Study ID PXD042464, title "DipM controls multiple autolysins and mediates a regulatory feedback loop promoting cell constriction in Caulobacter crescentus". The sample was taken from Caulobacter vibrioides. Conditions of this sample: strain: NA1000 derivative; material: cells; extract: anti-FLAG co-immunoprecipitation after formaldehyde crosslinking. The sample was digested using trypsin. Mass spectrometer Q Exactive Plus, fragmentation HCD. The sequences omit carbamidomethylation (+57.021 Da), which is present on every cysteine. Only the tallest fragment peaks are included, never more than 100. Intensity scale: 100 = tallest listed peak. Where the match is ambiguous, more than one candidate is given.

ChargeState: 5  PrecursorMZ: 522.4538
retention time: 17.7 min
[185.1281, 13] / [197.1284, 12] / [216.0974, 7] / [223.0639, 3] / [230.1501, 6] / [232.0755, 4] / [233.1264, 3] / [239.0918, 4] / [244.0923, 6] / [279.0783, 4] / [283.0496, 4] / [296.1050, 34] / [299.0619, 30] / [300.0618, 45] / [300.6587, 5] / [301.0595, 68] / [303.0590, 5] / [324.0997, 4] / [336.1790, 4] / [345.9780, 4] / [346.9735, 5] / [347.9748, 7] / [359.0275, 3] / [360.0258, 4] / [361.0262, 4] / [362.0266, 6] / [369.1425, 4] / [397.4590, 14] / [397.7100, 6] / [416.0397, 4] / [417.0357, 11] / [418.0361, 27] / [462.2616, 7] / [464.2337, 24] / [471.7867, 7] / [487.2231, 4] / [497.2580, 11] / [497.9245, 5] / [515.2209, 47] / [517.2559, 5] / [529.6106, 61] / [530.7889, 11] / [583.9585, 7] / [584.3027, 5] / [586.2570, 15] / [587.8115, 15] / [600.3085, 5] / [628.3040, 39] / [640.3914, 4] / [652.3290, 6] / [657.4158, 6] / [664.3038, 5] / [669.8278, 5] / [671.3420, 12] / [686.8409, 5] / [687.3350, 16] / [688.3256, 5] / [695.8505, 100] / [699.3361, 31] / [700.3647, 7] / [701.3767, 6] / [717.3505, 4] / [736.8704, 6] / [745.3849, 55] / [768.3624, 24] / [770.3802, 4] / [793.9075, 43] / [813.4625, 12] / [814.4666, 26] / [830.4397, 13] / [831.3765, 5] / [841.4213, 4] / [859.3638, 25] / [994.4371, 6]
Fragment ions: y6 = 657.4158, y8 2+ = 462.2616, y9 2+ = 530.7889, y10 2+ = 587.8115, y11 2+ = 652.3290, y12 2+ = 695.8505, y12 3+ = 464.2337, y13 2+ = 745.3849, y13 3+ = 497.2580, y14 2+ = 793.9075, y14 3+ = 529.6106, y15 3+ = 583.9585, b5 = 515.2209, b6 = 628.3040, b7 = 699.3361, b8 = 859.3638, y6-NH3 = 640.3914, y12-H2O 2+ = 686.8409, y12-NH3 2+ = 687.3350, y13-NH3 2+ = 736.8704, a5 = 487.2231, a6 = 600.3085, a7 = 671.3420, a8 = 831.3765, internal IA = 185.1281, internal PV = 197.1284, internal EN-CO = 216.0974, internal AC = 232.0755, internal EN = 244.0923, internal CY-CO = 296.1050, internal CY = 324.0997, internal PVSENH = 664.3038
Interpretation: GRDGEIACYPVSENHHEGGVLRR (near certain)
PTMs: only the fixed ones
Molecular formula: C108H170N38O36S
Monoisotopic mass: 2607.2361 Da
Matched intensity: 59%
Bonds covered: 12 of 22
Protein match: N5-carboxyaminoimidazole ribonucleotide synthase (purK, A0A0H3CBG8)
Protein positions: 200-222
Stretches of unproven order: G1-E5, H16-E17, G18-R23